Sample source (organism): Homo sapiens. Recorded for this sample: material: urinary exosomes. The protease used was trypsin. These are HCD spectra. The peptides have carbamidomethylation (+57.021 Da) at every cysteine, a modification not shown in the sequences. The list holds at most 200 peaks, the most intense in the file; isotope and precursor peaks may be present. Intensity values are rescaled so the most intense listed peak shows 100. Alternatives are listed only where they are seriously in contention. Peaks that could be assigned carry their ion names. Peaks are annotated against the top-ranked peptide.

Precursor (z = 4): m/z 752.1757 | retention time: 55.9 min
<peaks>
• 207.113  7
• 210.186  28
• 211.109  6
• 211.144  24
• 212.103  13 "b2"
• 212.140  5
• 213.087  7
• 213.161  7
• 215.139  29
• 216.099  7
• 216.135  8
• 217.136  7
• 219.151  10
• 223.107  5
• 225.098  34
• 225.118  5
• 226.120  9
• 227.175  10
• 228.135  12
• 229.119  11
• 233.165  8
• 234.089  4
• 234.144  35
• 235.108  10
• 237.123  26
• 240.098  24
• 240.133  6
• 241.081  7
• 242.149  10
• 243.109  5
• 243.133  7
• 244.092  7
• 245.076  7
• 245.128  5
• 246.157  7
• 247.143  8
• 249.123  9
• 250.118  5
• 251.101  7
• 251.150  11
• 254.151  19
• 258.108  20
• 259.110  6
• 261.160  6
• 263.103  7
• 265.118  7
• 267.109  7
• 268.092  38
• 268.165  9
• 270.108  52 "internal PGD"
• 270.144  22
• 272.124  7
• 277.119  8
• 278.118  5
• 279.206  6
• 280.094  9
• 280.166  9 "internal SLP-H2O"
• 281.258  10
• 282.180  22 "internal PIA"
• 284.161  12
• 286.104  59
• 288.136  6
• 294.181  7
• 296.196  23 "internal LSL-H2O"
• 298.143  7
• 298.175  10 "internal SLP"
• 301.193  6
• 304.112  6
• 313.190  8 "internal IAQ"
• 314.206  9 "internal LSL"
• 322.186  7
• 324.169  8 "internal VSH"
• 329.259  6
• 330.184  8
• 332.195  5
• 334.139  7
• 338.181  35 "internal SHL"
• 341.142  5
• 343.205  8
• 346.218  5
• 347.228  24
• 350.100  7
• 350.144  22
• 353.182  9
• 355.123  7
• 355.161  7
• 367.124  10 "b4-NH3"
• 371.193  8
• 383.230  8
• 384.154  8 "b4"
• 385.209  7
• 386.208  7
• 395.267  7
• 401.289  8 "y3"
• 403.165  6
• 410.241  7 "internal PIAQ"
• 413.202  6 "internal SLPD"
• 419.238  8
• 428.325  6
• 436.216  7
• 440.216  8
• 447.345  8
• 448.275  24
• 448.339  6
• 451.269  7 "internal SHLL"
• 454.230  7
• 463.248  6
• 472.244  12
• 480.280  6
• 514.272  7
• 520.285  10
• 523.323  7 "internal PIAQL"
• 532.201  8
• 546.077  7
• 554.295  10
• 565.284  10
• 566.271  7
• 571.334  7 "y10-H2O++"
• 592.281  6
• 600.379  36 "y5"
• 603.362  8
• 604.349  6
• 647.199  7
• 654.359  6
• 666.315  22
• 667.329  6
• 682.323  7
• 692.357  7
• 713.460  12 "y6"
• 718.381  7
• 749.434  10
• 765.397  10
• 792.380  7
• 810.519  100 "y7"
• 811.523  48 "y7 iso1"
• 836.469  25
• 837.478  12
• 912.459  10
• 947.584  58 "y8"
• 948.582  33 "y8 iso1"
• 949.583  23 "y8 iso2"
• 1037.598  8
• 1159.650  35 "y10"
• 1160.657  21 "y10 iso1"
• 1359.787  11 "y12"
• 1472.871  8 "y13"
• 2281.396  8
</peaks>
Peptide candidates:
1. NPGDLSLVTSLVSHLLSLPDHPIAQLLR | 90%
Formula: C135H225N37O40
Calculated mass: 3004.6710 Da
Mass error: +0.9 ppm
Intensity explained: 34%
Species: Homo sapiens